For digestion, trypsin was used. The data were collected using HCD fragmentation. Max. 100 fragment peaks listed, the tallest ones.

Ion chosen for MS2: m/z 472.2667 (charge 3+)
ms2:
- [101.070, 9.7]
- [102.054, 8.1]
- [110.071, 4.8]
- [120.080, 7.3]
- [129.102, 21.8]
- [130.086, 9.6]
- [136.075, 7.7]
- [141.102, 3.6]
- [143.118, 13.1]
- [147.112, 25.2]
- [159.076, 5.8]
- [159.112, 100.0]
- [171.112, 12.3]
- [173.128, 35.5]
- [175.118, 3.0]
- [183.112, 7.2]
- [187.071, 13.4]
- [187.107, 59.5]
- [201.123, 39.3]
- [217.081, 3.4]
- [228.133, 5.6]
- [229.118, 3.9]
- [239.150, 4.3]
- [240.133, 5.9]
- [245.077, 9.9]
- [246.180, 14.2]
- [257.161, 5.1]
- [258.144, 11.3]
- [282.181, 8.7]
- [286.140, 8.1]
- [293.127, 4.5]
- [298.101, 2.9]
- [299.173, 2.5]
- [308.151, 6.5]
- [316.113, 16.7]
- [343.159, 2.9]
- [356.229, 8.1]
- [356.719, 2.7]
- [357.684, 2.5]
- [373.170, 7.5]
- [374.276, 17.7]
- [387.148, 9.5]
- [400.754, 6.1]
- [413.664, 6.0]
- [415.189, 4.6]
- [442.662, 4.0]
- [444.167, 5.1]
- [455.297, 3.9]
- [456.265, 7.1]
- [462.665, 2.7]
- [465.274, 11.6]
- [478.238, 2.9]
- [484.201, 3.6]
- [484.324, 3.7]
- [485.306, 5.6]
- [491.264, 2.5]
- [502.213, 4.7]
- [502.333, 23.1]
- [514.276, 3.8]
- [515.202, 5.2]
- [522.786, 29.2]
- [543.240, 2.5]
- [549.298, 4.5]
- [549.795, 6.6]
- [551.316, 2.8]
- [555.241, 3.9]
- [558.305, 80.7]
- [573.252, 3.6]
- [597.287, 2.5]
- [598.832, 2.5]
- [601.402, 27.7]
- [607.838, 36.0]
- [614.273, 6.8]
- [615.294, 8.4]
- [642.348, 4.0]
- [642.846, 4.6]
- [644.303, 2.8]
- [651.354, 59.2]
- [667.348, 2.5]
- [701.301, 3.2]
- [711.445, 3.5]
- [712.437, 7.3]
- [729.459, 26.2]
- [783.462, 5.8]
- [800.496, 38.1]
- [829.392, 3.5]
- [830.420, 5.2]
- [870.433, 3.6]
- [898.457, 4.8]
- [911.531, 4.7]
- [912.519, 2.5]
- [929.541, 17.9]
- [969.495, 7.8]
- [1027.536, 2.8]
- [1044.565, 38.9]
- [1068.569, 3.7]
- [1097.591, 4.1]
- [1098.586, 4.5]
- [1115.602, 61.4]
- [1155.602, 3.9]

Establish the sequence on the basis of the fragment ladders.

The uncharged mass of the precursor at m/z 472.2667 (3+) is 1413.778 Da.

Start at 19.018 (water plus a proton) and follow the y series from the C-terminus:
y1 147.112: +128.094 = K
y2 246.180: +99.068 = V
y3 374.276: +128.096 = K
y4 502.333: +128.057 = Q
y5 601.402: +99.069 = V
y6 729.459: +128.057 = Q
y7 800.496: +71.037 = A
y8 929.541: +129.045 = E
y9 1044.565: +115.024 = D
y10 1115.602: +71.037 = A
Beyond the last y ion, up to the whole peptide (MH+): 299.18 = residues left unassigned

b series, read from the N-terminus, starting from a proton (1.007):
b2 201.123: +200.116 = a gap that fits L/I + S, or T + V (order open)
b 615.294: +414.171 = residues left unassigned

The complement of y 1115.602 lies 99.07 from b 201.123: V

So far the sequence reads [gap 200.116]VADEAQVQKVK, with masses in place of the unread parts.

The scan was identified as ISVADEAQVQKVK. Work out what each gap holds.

IS accounts for the 200.116 gap (calc. 200.116).
Total: 1413.783 Da calculated, 1413.778 Da from the precursor.

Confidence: 0.99
Matched peaks: 147.112 = y(1); 246.180 = y(2); 374.276 = y(3); 502.333 = y(4); 601.402 = y(5); 729.459 = y(6); 800.496 = y(7); 400.754 = y(7)^2+; 929.541 = y(8); 465.274 = y(8)^2+; 1044.565 = y(9); 522.786 = y(9)^2+; 1115.602 = y(10); 558.305 = y(10)^2+; 607.838 = y(11)^2+; 651.354 = y(12)^2+; 201.123 = b(2); 615.294 = b(6); 129.102 = y(1)-H2O; 130.086 = y(1)-NH3; 484.324 = y(4)-H2O; 485.306 = y(4)-NH3; 712.437 = y(6)-NH3; 356.719 = y(6)-NH3^2+; 911.531 = y(8)-H2O; 912.519 = y(8)-NH3; 456.265 = y(8)-H2O^2+; 1027.536 = y(9)-NH3; 514.276 = y(9)-NH3^2+; 1097.591 = y(10)-H2O; 1098.586 = y(10)-NH3; 549.298 = y(10)-H2O^2+; 549.795 = y(10)-NH3^2+; 598.832 = y(11)-H2O^2+; 642.348 = y(12)-H2O^2+; 642.846 = y(12)-NH3^2+; 183.112 = b(2)-H2O; 282.181 = b(3)-H2O; 597.287 = b(6)-H2O; 173.128 = a(2); 143.118 = VA-CO internal; 159.076 = AD-CO internal; 159.112 = SV-CO internal; 171.112 = VA internal; 187.071 = AD internal; 187.107 = SV internal; 217.081 = DE-CO internal; 228.133 = QV internal; 240.133 = SVA-H2O internal; 245.077 = DE internal; 257.161 = QK internal; 258.144 = SVA internal; 286.140 = VAD internal; 298.101 = ADE-H2O internal; 299.173 = AQV internal; 316.113 = ADE internal; 356.229 = VQK internal; 373.170 = SVAD internal; 387.148 = ADEA internal; 455.297 = VQKV internal; 101.070 = immonium Q; 102.054 = immonium E